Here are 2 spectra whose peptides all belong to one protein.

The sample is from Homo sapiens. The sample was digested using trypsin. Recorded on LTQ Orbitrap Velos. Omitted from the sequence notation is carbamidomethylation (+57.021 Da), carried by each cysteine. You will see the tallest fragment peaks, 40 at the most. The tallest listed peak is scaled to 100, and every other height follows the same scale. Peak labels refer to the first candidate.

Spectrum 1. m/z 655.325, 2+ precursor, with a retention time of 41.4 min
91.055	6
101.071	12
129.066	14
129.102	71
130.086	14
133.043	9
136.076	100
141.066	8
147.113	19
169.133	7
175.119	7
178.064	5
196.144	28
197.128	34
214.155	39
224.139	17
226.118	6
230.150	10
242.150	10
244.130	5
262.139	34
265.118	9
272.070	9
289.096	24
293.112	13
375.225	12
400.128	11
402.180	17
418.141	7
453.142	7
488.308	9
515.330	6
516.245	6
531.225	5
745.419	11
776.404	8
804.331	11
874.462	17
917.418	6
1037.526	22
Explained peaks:
m/z 147.11: y1+
m/z 262.14: y2+
m/z 375.23: y3+
m/z 488.31: y4+
m/z 776.40: y6+
m/z 242.15: b2+
m/z 129.10: y1-H2O+
m/z 130.09: y1-NH3+
m/z 244.13: y2-H2O+
m/z 224.14: b2-H2O+
m/z 516.25: b4-H2O+
m/z 804.33: b6-H2O+
m/z 917.42: b7-H2O+
m/z 101.07: a1+
m/z 214.16: a2+
m/z 265.12: YE-CO internal
m/z 289.10: CQ internal
m/z 293.11: YE internal
m/z 400.13: ECQ-H2O internal
m/z 402.18: CQL internal
m/z 418.14: ECQ internal
m/z 453.14: YEC internal
m/z 531.23: ECQL internal
m/z 133.04: immonium C(cam)
m/z 136.08: immonium Y
Rank 1: QLYECQLIDK
ID confidence: very strong

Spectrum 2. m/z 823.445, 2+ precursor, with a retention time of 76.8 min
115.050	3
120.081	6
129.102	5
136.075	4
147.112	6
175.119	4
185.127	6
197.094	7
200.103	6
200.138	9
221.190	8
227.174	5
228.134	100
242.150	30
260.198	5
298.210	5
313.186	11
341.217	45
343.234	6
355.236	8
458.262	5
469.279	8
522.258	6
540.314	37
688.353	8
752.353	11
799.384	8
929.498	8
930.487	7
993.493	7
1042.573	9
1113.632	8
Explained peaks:
m/z 147.11: y1+
m/z 260.20: y2+
m/z 522.26: y4+
m/z 752.35: y6+
m/z 993.49: y8+
m/z 115.05: b1+
m/z 228.13: b2+
m/z 341.22: b3+
m/z 469.28: b4+
m/z 540.31: b5+
m/z 129.10: y1-H2O+
m/z 343.23: y3-CH4SO+
m/z 458.26: y4-CH4SO+
m/z 688.35: y6-CH4SO+
m/z 929.50: y8-CH4SO+
m/z 1042.57: y9-CH4SO+
m/z 200.14: a2+
m/z 185.13: AI internal
m/z 200.10: QA internal
m/z 227.17: LL internal
m/z 242.15: LQ internal
m/z 298.21: AIL internal
m/z 313.19: LQA internal
m/z 355.24: LLQ internal
Rank 1: (+43.01)-ALLQAILQTEDM(+15.99)LK
ID confidence: strong

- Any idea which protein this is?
  Desmoplakin (DSP, P15924).